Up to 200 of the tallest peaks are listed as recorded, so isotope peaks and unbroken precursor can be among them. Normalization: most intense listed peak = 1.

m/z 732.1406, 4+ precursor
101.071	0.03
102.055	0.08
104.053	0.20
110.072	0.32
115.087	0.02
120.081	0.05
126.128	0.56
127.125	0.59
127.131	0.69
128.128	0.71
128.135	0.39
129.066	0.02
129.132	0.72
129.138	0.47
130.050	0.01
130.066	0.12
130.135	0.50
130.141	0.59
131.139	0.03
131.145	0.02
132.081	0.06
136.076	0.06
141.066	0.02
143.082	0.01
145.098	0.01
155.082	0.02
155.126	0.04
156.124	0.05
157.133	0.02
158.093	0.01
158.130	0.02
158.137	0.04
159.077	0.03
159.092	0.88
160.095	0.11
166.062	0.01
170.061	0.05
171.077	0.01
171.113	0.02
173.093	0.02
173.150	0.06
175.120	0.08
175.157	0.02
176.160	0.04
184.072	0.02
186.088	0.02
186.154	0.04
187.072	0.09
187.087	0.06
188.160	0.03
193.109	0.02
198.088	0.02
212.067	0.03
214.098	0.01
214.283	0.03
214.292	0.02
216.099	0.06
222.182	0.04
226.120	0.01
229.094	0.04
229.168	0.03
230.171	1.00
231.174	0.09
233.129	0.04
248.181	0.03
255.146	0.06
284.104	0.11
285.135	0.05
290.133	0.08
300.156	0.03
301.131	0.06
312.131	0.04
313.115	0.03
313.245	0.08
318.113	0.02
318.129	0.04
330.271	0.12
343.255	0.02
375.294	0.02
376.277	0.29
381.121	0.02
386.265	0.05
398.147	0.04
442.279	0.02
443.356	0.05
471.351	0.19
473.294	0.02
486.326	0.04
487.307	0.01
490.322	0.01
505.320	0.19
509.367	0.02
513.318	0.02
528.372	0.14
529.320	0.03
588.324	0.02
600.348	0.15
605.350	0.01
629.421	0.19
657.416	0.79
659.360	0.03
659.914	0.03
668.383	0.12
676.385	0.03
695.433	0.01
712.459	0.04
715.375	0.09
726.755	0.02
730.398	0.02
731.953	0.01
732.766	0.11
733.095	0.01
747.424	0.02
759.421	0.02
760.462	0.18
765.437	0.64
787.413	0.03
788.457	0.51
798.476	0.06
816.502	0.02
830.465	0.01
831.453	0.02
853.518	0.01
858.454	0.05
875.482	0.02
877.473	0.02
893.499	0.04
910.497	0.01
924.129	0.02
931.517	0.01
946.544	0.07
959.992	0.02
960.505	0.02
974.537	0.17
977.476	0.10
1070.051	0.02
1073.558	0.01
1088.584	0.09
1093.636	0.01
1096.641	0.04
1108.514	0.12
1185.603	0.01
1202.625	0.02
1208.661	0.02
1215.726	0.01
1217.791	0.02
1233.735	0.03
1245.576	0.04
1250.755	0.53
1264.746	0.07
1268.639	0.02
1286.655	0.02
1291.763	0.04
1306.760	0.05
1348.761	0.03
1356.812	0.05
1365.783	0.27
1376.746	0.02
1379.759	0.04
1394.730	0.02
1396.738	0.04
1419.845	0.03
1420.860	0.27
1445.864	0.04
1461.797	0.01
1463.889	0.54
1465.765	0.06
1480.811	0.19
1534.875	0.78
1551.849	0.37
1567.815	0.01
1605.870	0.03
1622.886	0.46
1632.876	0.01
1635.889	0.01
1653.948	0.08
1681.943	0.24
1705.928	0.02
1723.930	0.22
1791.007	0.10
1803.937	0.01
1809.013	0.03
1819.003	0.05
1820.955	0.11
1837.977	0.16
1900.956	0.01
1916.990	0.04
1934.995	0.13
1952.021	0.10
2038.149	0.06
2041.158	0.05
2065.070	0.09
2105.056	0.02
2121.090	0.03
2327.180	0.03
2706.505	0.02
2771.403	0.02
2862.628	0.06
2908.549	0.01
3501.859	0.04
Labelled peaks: {"376.277": "y1 +K(tmt)", "505.320": "y2 +E", "668.383": "y3 +Y", "765.437": "y4 +P", "893.499": "y5 +Q", "1250.755": "y6 +K(tmt)", "1365.783": "y7 +D", "1480.811": "y8 +D", "1551.849": "y9 +A", "1622.886": "y10 +A", "1723.930": "y11 +T", "1837.977": "y12 +N", "1952.021": "y13 +N", "471.351": "b2 +K(tmt)L", "528.372": "b3 +G", "657.416": "b4 +E", "788.457": "b5 +M", "974.537": "b6 +W", "1088.584": "b7 +N", "1202.625": "b8 +N", "487.307": "y2-H2O", "747.424": "y4-H2O", "875.482": "y5-H2O", "1233.735": "y6-NH3", "1348.761": "y7-NH3", "1605.870": "y10-NH3", "1705.928": "y11-H2O", "1820.955": "y12-NH3", "1934.995": "y13-NH3", "2121.090": "y14-NH3", "1185.603": "b8-NH3", "1286.655": "b9-NH3", "330.271": "a1", "443.356": "a2", "629.421": "a4", "760.462": "a5", "946.544": "a6", "115.087": "int. AA-CO", "143.082": "int. AA", "145.098": "int. TA-CO", "155.082": "int. TA-H2O", "159.077": "int. GE-CO", "171.113": "int. LG", "173.093": "int. TA", "187.072": "int. GE", "198.088": "int. NT-H2O", "216.099": "int. NT", "226.120": "int. QP", "229.094": "int. NN", "290.133": "int. MW-CO", "300.156": "int. LGE", "301.131": "int. WN", "318.113": "int. GEM", "318.129": "int. MW", "473.294": "int. DK(tmt)", "486.326": "int. K(tmt)Q", "588.324": "int. DDK(tmt)", "659.360": "int. ADDK(tmt)", "101.071": "immonium Q", "102.055": "immonium E", "104.053": "immonium M", "136.076": "immonium Y", "159.092": "immonium W", "230.171": "cleaved tag", "126.128": "tag reporter", "127.125": "tag reporter", "127.131": "tag reporter", "128.128": "tag reporter", "128.135": "tag reporter", "129.132": "tag reporter", "129.138": "tag reporter", "130.135": "tag reporter", "130.141": "tag reporter", "131.139": "tag reporter", "131.145": "tag reporter", "160.095": "immonium W M+1", "231.174": "cleaved tag M+1"}
Putative IDs:
1. K(tmt)LGEMWNNTAADDK(tmt)QPYEK(tmt)	0.75
2. (tmt)-KLGEMWNNTAADDK(tmt)QPYEK(tmt)	0.25
The site of the modification is ambiguous.
Protein: High mobility group protein B1 (HMGB1, P09429)
Position in protein: 128-146
Taxon: Homo sapiens
Observed mass: 2924.533 Da

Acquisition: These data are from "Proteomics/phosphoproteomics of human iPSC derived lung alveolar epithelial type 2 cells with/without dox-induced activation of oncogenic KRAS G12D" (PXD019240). The analysed material came from Homo sapiens. Sample conditions: strain: iPSC line with NKX2-1 GFP and SFTPC tdTomato reporters; material: iPSC-derived alveolar epithelial type 2 cells; genotype: doxycycline-inducible KRAS G12D in AAVS1; extract: whole proteome; tmt mix: doxycycline vs vehicle. Proteins were subjected to digestion with trypsin. Measurements were performed with Q Exactive HF-X as the instrument. Where isotope peaks gave a fragment's charge, it was converted to its singly charged m/z.